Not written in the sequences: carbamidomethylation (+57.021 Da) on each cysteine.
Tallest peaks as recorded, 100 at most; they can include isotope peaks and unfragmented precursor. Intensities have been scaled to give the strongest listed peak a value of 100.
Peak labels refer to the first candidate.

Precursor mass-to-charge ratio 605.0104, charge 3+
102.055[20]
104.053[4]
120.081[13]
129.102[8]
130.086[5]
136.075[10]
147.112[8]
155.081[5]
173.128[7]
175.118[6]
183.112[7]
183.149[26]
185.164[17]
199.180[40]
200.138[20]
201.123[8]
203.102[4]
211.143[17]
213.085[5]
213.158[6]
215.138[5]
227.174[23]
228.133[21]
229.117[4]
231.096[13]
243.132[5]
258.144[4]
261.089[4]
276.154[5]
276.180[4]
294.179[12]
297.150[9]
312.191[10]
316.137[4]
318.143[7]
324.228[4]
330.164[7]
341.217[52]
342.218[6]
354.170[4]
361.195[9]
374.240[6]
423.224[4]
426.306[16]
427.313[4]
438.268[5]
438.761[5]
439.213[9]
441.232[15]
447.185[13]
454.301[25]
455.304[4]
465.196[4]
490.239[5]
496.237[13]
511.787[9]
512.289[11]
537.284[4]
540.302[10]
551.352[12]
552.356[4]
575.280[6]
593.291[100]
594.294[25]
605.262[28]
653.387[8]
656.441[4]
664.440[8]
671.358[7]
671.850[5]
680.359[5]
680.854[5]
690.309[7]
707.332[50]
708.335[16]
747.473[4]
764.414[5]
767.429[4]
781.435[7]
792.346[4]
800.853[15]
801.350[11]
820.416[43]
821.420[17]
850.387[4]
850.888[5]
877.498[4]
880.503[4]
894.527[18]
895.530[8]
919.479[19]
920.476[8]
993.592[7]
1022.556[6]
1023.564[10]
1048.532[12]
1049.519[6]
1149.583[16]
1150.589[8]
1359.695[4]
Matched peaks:
- imm(E), 102.055
- y1-18, 129.102
- y1-17, 130.086
- imm(Y), 136.075
- y1, 147.112
- internal-PG, 155.081
- internal-IP-28, 183.149
- internal-VI-28, 185.164
- a2, 199.180
- internal-LN-28, 200.138
- internal-EV-28, 201.123
- internal-TE-28, 203.102
- internal-IP, 211.143
- internal-TE-18, 213.085
- internal-VI, 213.158
- internal-IT, 215.138
- b2, 227.174
- internal-LN, 228.133
- internal-EV, 229.117
- internal-TE, 231.096
- y2-18, 258.144
- y2, 276.154
- internal-PIT-18, 294.179
- y5^2, 297.150
- internal-PIT, 312.191
- internal-PGY, 318.143
- internal-IPI, 324.228
- internal-TEV, 330.164
- b3, 341.217
- b3+i, 342.218
- y6^2, 354.170
- a4, 426.306
- a4+i, 427.313
- internal-LNIP, 438.268
- y3, 439.213
- internal-PITE, 441.232
- internal-PGYE, 447.185
- b4, 454.301
- b4+i, 455.304
- y4, 496.237
- internal-PITEV, 540.302
- b5, 551.352
- b5+i, 552.356
- y5-18, 575.280
- y5, 593.291
- y5+i, 594.294
- internal-PITEVI, 653.387
- b6, 664.440
- y12-18^2, 671.358
- y12-17^2, 671.850
- y12^2, 680.359
- y6-17, 690.309
- y6, 707.332
- y6+i, 708.335
- b7-18, 747.473
- y7, 820.416
- y7+i, 821.420
- b8-17, 877.498
- b8, 894.527
- b8+i, 895.530
- y8, 919.479
- y8+i, 920.476
- b9, 993.592
- y9, 1048.532
- y10, 1149.583
- y10+i, 1150.589
Candidate peptides:
1. LLNIPITEVINPGYEK [very high, 99%]
Mods: none | Molecular formula: C84H137N19O25 | Calculated mass: 1812.0033 Da | Cleavages seen: 14 of 15 | Order not fixed by the main ion series: none

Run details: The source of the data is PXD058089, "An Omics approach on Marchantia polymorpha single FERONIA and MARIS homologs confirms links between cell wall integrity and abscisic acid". This one is from Marchantia polymorpha. The sample: run type: fraction series; material: thallus with rhizoids; pooled conditions: Tak-1, Tak-2, Mpfer-1, Mpmri-1; extract: strong cation exchange fractionation; fraction: SCX fraction 8. The enzyme used for digestion was trypsin. The instrument was Q Exactive Plus, and the fragmentation method was HCD.